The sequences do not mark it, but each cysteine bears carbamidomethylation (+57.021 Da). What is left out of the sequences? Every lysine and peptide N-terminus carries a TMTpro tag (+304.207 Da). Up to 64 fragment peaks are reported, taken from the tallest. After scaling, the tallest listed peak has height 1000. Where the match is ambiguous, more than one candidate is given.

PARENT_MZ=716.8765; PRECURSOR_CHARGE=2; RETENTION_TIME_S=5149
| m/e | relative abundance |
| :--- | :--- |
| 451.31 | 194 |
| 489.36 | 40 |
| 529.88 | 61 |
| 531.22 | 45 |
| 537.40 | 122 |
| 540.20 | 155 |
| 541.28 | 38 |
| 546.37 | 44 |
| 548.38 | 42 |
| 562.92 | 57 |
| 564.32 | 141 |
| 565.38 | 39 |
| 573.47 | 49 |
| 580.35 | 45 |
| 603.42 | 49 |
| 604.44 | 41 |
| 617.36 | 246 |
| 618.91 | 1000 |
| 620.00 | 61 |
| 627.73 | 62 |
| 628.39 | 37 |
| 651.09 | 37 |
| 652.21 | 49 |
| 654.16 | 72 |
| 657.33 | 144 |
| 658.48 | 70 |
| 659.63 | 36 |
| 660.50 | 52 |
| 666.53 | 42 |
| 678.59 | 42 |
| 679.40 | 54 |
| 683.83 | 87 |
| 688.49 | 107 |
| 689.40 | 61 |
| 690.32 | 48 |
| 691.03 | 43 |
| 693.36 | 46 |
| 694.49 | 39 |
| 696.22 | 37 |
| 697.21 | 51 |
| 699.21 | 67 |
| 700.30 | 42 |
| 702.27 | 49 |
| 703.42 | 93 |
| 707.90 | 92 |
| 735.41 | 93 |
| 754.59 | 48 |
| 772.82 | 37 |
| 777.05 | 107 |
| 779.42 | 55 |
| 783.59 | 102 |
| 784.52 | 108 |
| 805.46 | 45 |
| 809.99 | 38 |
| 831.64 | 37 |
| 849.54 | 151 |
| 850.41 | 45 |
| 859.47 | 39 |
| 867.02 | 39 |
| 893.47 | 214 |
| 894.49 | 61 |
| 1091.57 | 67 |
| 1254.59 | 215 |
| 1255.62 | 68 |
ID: LLTFNPTYC
Confidence in the match: 0.98
Share of listed intensity explained: 19%
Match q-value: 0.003
Neutral mass: 1431.738 Da
Cleavage: one end was not made by the enzyme
Peak labels: 540.20 = y4; 654.16 = y5; 531.22 = b2; 779.42 = b4; 893.47 = b5; 1091.57 = b7; 1254.59 = b8; 707.90 = parent-H2O++; 541.28 = y4 isotope; 894.49 = b5 isotope; 1255.62 = b8 isotope

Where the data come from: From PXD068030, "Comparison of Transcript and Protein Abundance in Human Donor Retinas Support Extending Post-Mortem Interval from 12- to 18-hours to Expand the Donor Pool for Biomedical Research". Taxon: Homo sapiens. Sample conditions: material: retina (macular punch inferior to fovea); mixed in multiplex: post-mortem interval 12 h and 18 h, 7 donors; fraction: high pH fraction 31% acetonitrile. Digestion protease: trypsin. These are CID spectra acquired on Orbitrap Eclipse. Fragment tolerance: 0.5 m/z.